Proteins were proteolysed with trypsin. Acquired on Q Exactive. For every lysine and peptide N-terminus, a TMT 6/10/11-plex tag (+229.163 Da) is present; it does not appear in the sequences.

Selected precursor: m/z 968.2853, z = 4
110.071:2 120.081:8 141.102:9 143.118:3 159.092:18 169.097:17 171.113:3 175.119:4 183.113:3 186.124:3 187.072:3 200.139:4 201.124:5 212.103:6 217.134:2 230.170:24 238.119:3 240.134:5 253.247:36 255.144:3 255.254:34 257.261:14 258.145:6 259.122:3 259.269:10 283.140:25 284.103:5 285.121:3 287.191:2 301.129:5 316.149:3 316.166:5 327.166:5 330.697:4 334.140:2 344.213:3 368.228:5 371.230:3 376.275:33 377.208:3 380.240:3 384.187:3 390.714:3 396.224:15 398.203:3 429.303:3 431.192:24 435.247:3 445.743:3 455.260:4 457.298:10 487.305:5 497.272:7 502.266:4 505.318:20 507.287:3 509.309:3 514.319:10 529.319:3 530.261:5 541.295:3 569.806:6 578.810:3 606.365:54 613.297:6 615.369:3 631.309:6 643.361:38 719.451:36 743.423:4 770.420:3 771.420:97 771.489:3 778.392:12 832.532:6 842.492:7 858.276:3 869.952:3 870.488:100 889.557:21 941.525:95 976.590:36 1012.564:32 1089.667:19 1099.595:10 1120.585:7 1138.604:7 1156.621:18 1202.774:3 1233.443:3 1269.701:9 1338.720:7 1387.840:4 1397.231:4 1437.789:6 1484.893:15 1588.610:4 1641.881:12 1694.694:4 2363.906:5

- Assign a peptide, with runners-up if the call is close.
  GGLGEQVAASGISVWNPAFDVTPANLISGIITEK [99%]

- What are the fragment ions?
  120.081 imm(F), 141.102 internal PA-28, 143.118 internal GL-28, 159.092 imm(W), 169.097 internal PA, 171.113 internal GL, 183.113 internal IS-18, 187.072 internal GE, 201.124 internal IS, 212.103 internal NP, 230.170 tag ion, 240.134 internal SGI-18, 258.145 internal SGI, 283.140 internal NPA, 287.191 b1, 301.129 internal WN, 316.149 internal DVT, 316.166 internal PAF, 334.140 internal AFD, 344.213 b2, 371.230 internal LISG, 376.275 y1, 384.187 internal TPAN, 396.224 internal PANL, 429.303 a3, 431.192 internal PAFD, 457.298 b3, 487.305 y2-18, 505.318 y2, 509.309 internal PANLI, 514.319 b4, 530.261 internal PAFDV, 606.365 y3, 615.369 a5, 631.309 internal PAFDVT, 643.361 b5, 719.451 y4, 743.423 a6, 771.420 b6, 832.532 y5, 842.492 a7, 870.488 b7, 889.557 y6, 941.525 b8, 976.590 y7, 1012.564 b9, 1089.667 y8, 1099.595 b10, 1138.604 b11-18, 1156.621 b11, 1269.701 b12, 1338.720 b13-18, 1387.840 y11, 1437.789 b14-18, 1484.893 y12, 1641.881 b15